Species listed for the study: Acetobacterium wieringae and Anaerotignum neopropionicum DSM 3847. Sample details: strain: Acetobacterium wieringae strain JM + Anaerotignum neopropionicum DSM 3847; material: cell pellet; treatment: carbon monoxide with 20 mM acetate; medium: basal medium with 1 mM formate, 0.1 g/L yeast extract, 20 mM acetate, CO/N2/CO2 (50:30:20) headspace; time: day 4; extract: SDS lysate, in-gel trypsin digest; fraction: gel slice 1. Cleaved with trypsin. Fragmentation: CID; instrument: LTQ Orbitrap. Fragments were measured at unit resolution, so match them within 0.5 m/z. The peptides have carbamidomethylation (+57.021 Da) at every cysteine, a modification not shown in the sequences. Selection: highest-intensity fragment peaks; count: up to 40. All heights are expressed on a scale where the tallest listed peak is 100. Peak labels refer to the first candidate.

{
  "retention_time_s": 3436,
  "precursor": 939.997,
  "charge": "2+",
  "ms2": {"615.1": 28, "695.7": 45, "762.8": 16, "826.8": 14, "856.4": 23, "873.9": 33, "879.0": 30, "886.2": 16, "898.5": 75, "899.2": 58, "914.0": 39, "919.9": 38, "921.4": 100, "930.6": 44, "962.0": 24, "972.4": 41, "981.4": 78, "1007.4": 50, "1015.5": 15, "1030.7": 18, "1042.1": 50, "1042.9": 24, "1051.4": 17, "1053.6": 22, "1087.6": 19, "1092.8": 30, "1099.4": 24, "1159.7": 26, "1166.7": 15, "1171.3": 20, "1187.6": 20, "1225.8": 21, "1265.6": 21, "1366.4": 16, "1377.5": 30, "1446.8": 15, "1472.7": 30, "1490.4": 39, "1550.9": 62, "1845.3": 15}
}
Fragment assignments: y9 (1053.6); y10 (1166.7); y11 (1265.6); y14 (1550.9); b13 (1377.5); b7-H2O (695.7); b14-H2O (1472.7); parent-H2O^2 (930.6)
Suggested sequence: NTIVADVLSDYADILEK [low, 55%]
Observed mass: 1877.979 Da